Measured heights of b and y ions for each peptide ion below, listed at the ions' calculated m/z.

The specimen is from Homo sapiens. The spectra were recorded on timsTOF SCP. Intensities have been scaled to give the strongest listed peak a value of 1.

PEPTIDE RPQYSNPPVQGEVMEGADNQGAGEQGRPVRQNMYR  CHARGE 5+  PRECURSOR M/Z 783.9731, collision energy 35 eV
373.68   0.769 <b_6(2+)> / 382.22   0.866 <b_3> / 422.21   0.672 <b_7(2+)> /
470.74   0.545 <b_8(2+)> / 520.27   0.791 <b_9(2+)> / 584.30   1.000 <b_10(2+)> /
612.81   0.440 <b_11(2+)> / 632.32   0.657 <b_5> / 677.33   0.866 <b_12(2+)> /
702.87   0.463 <y_11(2+)> / 726.87   0.724 <b_13(2+)> / 746.36   0.589 <b_6> /
843.41   0.291 <b_7> / 1039.53   0.373 <b_9> / 1167.59   0.306 <b_10> /
1353.65   0.403 <b_12> / 1488.69   0.067 <y_27(2+)>

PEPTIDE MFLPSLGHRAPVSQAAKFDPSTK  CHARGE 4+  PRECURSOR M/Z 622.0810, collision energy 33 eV
248.16   0.436 <y_2> / 279.12   0.516 <b_2> / 392.20   0.415 <b_3> /
432.25   1.000 <y_4> / 447.24   0.660 <y_8(2+)> / 482.76   0.324 <y_9(2+)> /
547.27   0.314 <y_5> / 694.34   0.303 <y_6> / 801.93   0.670 <y_15(2+)> /
822.44   0.452 <y_7> / 832.44   0.665 <b_16(2+)> / 964.51   0.388 <y_9> /
1047.56   0.495 <y_20(2+)> / 1179.60   0.287 <y_11>

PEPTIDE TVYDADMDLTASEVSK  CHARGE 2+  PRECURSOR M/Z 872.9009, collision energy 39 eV
479.21   1.000 <b_4> / 550.25   1.000 <b_5> / 620.32   0.946 <y_6> /
665.28   0.663 <b_6> / 721.37   0.620 <y_7> / 796.32   0.554 <b_7> /
834.46   0.630 <y_8> / 1024.43   0.772 <b_9> / 1195.55   0.130 <y_11>

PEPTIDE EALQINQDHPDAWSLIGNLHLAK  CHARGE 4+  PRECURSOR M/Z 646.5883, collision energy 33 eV
314.17   0.483 <b_3> / 331.23   0.411 <y_3> / 376.72   0.464 <y_7(2+)> /
433.27   1.000 <y_8(2+)> / 442.23   0.342 <b_4> / 581.38   0.335 <y_5> /
695.42   0.217 <y_6> / 719.40   0.300 <y_13(2+)> / 752.44   0.338 <y_7> /
865.53   0.278 <y_8> / 1015.02   0.312 <y_18(2+)> / 1065.64   0.186 <y_10> /
1071.56   0.293 <y_19(2+)>

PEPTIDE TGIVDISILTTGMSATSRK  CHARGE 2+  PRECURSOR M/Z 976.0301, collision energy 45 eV
272.16   0.627 <b_3> / 371.23   0.931 <b_4> / 390.25   0.588 <y_3> /
486.26   0.735 <b_5> / 599.34   0.343 <b_6> / 686.37   0.676 <b_7> /
799.46   0.500 <b_8> / 1039.52   0.206 <y_10> / 1152.60   0.902 <y_11> /
1352.72   1.000 <y_13>

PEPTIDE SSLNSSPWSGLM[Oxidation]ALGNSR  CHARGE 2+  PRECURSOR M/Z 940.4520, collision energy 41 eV
262.15   0.662 <y_2> / 402.20   0.961 <b_4> / 433.22   0.639 <y_4> /
489.23   0.431 <b_5> / 546.30   0.608 <y_5> / 576.26   0.685 <b_6> /
617.34   0.446 <y_6> / 764.37   0.354 <y_7> / 859.39   0.423 <b_8> /
877.46   0.469 <y_8> / 934.48   0.331 <y_9> / 946.43   0.546 <b_9> /
1021.51   0.369 <y_10> / 1207.59   1.000 <y_11> / 1304.64   0.531 <y_12> /
1504.71   0.454 <b_15>

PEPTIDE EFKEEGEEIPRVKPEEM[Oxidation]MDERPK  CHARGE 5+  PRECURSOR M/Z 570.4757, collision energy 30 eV
265.16   0.761 <y_4(2+)> / 277.12   0.560 <b_2> / 322.67   0.746 <y_5(2+)> /
400.27   0.702 <y_3> / 425.18   0.911 <b_7(2+)> / 461.71   0.642 <y_7(2+)> /
489.71   1.000 <b_8(2+)> / 529.31   0.940 <y_4> / 534.26   0.761 <b_4> /
639.28   0.463 <y_10(2+)> / 644.34   0.702 <y_5> / 663.30   0.560 <b_5> /
720.32   0.410 <b_6> / 879.44   0.507 <y_14(2+)> / 922.41   0.515 <y_7> /
978.41   0.366 <b_8> / 1051.45   0.351 <y_8> / 1091.49   0.702 <b_9>

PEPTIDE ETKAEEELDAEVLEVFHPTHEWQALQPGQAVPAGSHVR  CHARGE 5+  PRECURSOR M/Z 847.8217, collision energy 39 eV
359.19   0.433 <b_3> / 362.20   0.644 <y_7(2+)> / 555.30   0.465 <y_5> /
626.34   0.433 <y_6> / 723.39   1.000 <y_7> / 817.36   0.210 <b_7> /
843.41   0.280 <b_15(2+)> / 893.50   0.567 <y_9> / 985.47   0.471 <b_17(2+)> /
1045.47   0.318 <b_9> / 1133.58   0.115 <y_21(2+)> / 1175.63   0.217 <y_12> /
1530.73   0.401 <b_26(2+)>

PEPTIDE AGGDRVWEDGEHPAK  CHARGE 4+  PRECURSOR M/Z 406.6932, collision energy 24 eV
315.20   1.000 <y_3> / 457.22   0.103 <b_5> / 556.28   0.485 <b_6> /
638.33   0.667 <y_6> / 739.33   0.279 <b_14(2+)> / 748.35   0.500 <y_13(2+)> /
753.35   0.446 <y_7> / 882.40   0.461 <y_8>

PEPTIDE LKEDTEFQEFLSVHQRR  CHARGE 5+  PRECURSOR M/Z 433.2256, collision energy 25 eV
391.72   0.772 <y_6(2+)> / 448.26   0.767 <y_7(2+)> / 459.28   0.228 <y_3> /
521.80   0.629 <y_8(2+)> / 586.32   1.000 <y_9(2+)> / 587.30   0.311 <b_5> /
650.35   0.868 <y_10(2+)> / 716.35   0.497 <b_6>

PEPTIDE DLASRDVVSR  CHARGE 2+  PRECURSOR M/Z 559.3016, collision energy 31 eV
300.16   0.517 <b_3> / 361.22   0.358 <y_3> / 460.29   0.574 <y_4> /
543.29   0.847 <b_5> / 575.31   0.239 <y_5> / 658.32   0.386 <b_6> /
757.38   0.540 <b_7> / 856.45   1.000 <b_8> / 943.48   0.426 <b_9>